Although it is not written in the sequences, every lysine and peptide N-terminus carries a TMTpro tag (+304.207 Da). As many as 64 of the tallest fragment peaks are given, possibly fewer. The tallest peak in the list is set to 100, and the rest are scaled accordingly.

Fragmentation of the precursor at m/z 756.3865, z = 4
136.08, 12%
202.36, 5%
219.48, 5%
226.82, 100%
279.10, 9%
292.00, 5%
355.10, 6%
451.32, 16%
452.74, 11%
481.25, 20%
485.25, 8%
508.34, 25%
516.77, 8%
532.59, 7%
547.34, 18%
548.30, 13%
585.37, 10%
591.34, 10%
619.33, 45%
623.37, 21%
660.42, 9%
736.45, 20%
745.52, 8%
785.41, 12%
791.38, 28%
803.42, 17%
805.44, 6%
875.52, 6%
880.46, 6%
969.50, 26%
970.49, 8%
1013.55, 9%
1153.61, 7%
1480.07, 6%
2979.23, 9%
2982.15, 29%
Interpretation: GEGAPSPIYEGEDSVIAYM[+15.9949]LDGK (90%)
PTMs: oxidation on M19 | Calculated mass: 3021.5138 Da | Precursor error: +1.0 ppm | Observed mass: 3021.517 Da | Order not shown by the fragments: G1-G3, P5-S6, P7-I8, Y9-M19
Ions assigned:
ion	m/z
y1 +K	451.32
y2 +G	508.34
y3 +D	623.37
y4 +L	736.45
b3 +GEG	548.30
b4 +A	619.33
b6 +PS	803.42
b8 +PI	1013.55
b6-H2O	785.41
a4	591.34
imm(Y)	136.08

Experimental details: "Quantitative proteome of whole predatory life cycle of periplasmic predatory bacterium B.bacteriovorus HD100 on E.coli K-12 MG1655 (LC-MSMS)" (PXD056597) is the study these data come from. In terms of species, the sample is from Bdellovibrio bacteriovorus HD100. The sample: strain: HD100 and K-12 MG1655; material: cell pellet; genotype: wild type; medium: Ca/HEPES buffer. The digest was prepared with trypsin. Note that the instrument was Orbitrap Fusion Lumos.